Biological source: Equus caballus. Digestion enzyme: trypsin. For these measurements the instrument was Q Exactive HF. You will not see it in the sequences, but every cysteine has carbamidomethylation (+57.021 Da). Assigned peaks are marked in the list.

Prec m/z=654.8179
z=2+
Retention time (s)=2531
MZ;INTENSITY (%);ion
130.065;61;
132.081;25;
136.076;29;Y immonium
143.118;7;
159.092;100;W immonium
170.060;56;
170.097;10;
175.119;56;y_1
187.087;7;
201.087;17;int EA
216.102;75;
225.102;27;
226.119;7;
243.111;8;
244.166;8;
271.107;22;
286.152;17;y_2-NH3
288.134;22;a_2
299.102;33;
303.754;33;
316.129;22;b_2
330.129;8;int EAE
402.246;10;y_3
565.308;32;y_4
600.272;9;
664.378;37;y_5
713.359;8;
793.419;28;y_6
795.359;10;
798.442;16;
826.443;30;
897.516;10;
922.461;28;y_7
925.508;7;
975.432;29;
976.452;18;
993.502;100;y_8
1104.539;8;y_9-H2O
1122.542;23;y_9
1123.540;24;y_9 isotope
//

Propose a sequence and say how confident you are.
1. WEAEEVYVQR - 99%

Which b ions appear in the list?
b2.

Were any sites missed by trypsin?
Zero missed sites.

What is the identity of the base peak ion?
The ion W immonium accounts for m/z 159.092: the immonium ion of tryptophan.

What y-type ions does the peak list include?
y1, y3, y4, y5, y6, y7, y8 and y9.